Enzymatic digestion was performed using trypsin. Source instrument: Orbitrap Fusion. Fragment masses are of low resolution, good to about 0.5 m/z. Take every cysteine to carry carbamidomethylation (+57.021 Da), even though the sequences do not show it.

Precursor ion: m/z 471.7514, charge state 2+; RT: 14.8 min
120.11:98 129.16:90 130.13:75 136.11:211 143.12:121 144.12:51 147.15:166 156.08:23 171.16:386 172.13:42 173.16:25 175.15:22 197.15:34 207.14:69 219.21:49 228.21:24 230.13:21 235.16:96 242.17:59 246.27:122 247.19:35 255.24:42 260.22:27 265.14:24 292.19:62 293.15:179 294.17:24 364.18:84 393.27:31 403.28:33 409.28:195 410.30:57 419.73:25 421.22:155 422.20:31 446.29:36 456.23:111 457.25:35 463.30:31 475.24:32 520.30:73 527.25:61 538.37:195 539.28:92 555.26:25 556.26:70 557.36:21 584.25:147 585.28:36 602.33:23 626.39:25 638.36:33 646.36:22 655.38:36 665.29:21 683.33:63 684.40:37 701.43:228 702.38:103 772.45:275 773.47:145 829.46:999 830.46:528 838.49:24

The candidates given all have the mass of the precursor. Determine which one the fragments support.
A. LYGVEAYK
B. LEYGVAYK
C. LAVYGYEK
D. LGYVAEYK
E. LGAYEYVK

Answer: E (LGAYEYVK).

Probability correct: 99%
Fragment annotation: [(129.16, "y1-H2O"), (136.11, "immonium Y"), (143.12, "a2"), (147.15, "y1"), (171.16, "b2"), (228.21, "y2-H2O"), (242.17, "b3"), (246.27, "y2"), (409.28, "y3"), (410.30, "y3 M+1"), (520.30, "y4-H2O"), (538.37, "y4"), (539.28, "y4 M+1"), (683.33, "y5-H2O"), (701.43, "y5"), (702.38, "y5 M+1"), (772.45, "y6"), (773.47, "y6 M+1"), (829.46, "y7"), (830.46, "y7 M+1")]